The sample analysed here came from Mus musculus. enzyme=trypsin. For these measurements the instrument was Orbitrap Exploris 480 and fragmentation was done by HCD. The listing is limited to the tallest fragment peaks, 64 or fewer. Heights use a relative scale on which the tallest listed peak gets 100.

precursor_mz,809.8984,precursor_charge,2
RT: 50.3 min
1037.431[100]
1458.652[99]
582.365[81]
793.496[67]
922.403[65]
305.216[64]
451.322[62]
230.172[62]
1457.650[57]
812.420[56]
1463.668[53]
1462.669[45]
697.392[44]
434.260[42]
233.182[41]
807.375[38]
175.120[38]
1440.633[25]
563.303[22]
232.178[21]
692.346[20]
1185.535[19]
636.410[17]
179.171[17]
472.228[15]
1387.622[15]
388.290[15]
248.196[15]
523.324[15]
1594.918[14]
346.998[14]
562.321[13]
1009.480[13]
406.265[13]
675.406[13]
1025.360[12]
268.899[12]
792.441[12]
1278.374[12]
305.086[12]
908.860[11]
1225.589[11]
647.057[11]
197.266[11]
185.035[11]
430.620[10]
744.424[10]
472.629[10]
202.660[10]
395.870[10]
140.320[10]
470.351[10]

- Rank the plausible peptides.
  - [+304.2071]-EEEDDDMK[+304.2071] - high, 99%

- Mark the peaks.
  1037.43 b6 | 582.37 y2 | 922.40 b5 | 305.22 whole tag | 451.32 y1 | 812.42 y4 | 697.39 y3 | 434.26 b1 | 807.38 b4 | 563.30 b2 | 692.35 b3 | 1185.54 y7 | 406.27 a1